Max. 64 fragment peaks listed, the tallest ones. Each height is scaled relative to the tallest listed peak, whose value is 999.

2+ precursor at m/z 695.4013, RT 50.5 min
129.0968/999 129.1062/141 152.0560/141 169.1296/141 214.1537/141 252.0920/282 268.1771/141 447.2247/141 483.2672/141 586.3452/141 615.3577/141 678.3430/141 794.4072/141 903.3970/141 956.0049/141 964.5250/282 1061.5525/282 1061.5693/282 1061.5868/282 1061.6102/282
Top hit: VTKPVAVFTDNAK
Conf.: 0.90
Modified residues: none; Chemical formula: C63H104N16O19; Monoisotopic mass: 1388.7664 Da; Share of listed intensity explained: 19%; Cleavages seen: 4 of 12; Source protein: TRAF3-interacting protein 1 (CHLRE_11g467739v5, A8JBY2); Protein positions: 306-318; Species: Chlamydomonas reinhardtii; Order not shown by the fragments: V1-K3, V5-A6, V7-T9, D10-K13
Peak identities:
129.0968/999(unknown) 129.1062/141(unknown) 152.0560/141(unknown) 169.1296/141(unknown) 214.1537/141(unknown) 252.0920/282(unknown) 268.1771/141(unknown) 447.2247/141(y_4) 483.2672/141(unknown) 586.3452/141(unknown) 615.3577/141(unknown) 678.3430/141(unknown) 794.4072/141(y_7) 903.3970/141(unknown) 956.0049/141(unknown) 964.5250/282(y_9) 1061.5525/282(unknown) 1061.5693/282(y_10) 1061.5868/282(unknown) 1061.6102/282(unknown)

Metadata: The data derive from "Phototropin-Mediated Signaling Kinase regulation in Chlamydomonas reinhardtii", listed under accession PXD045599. The sample comes from Chlamydomonas reinhardtii. The digesting enzyme was trypsin. Spectra were acquired on TripleTOF 5600.